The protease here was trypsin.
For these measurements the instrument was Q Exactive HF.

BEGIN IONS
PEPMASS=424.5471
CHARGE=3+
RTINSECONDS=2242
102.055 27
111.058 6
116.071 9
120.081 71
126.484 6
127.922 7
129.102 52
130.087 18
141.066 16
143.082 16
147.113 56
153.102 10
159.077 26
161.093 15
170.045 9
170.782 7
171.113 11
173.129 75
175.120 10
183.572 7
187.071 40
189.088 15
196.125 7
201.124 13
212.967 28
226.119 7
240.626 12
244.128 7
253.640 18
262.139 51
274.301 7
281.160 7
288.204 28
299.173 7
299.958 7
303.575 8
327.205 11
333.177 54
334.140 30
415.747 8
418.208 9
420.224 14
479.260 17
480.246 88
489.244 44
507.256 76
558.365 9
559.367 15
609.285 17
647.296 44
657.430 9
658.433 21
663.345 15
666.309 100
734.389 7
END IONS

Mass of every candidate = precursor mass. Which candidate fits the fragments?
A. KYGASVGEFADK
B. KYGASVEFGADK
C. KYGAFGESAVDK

Answer: A
Count the b and y ions that match: 10 for A, 6 for B and 3 for C.

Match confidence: near certain
Labelled peaks: 102.06 is immonium E, 120.08 is immonium F, 129.10 is y1-H2O, 130.09 is y1-NH3, 141.07 is int. AS-H2O, 147.11 is y1, 159.08 is int. AS, 187.07 is int. GE, 240.63 is y4++, 244.13 is y2-H2O, 262.14 is y2, 333.18 is y3, 334.14 is int. GEF, 420.22 is b4, 479.26 is a5, 480.25 is y4, 489.24 is b5-H2O, 507.26 is b5, 609.29 is y5, 663.35 is b7, 666.31 is y6